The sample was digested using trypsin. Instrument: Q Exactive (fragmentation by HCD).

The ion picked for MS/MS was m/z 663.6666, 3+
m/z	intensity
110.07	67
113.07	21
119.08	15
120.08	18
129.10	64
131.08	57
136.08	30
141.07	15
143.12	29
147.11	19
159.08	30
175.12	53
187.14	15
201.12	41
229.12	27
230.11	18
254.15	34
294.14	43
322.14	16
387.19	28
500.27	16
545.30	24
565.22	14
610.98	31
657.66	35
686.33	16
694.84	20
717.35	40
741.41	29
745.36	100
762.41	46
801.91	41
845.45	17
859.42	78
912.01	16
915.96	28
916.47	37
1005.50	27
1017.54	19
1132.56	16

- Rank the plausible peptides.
  #1 GTLDITQQDTAKGDQLER | 99%

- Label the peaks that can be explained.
  175.12: y1 +R | 545.30: y4 +QLE | 717.35: y6 +GD | 845.45: y7 +K | 1017.54: y9 +TA | 1132.56: y10 +D | 694.84: y12++ +QQ | 745.36: y13++ +T | 801.91: y14++ +I | 859.42: y15++ +D | 915.96: y16++ +L | 610.98: y16+++ | 159.08: b2 +GT | 387.19: b4 +LD | 500.27: b5 +I | 686.33: y12-NH3++ | 141.07: b2-H2O | 254.15: b3-H2O | 131.08: a2 | 657.66: parent-H2O+++ | 201.12: internal LD-CO | 229.12: internal LD | 230.11: internal TQ | 916.47: y16++ isotope